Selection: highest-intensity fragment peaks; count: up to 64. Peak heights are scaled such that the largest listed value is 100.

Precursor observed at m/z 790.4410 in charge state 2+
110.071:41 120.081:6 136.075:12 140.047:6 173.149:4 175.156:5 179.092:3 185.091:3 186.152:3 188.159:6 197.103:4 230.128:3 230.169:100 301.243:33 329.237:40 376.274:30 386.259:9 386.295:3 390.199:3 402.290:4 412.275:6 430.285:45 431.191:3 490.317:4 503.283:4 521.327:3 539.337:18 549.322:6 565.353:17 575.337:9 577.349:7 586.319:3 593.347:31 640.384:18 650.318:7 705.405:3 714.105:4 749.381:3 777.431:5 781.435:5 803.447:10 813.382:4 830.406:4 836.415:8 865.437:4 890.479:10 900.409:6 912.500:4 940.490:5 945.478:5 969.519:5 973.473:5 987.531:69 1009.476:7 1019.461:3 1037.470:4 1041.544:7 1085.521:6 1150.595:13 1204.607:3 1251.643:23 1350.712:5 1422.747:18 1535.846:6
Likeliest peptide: (+229.16)-VTYPSYTYK(+229.16)
Estimated probability: 99%
Also possible: -
PTMs: a TMT 6/10/11-plex tag on the N-terminus and a TMT 6/10/11-plex tag on K9
Calculated monoisotopic mass: 1578.8699 Da
Backbone bonds with an ion: 8 of 8
Organism: Nematostella vectensis
Specificity: one end was not made by the enzyme
Order not shown by the fragments: none
Peaks accounted for: 376.27 y1, 539.34 y2, 640.38 y3, 803.45 y4, 890.48 y5, 987.53 y6, 1150.60 y7, 1251.64 y8, 329.24 b1, 430.29 b2, 593.35 b3, 777.43 b5, 940.49 b6, 1041.54 b7, 1204.61 b8, 521.33 y2-H2O, 969.52 y6-H2O, 412.28 b2-H2O, 575.34 b3-H2O, 301.24 a1, 402.29 a2, 565.35 a3, 912.50 a6, 781.44 parent-H2O++, 185.09 internal PS, 136.08 imm. Y, 230.17 tag ion

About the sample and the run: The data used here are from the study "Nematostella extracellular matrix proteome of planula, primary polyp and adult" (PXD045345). Species sampled: Nematostella vectensis. Experimental condition: material: decellularized mesoglea (extracellular matrix). Digestion: trypsin. The mass spectrometer was Q Exactive.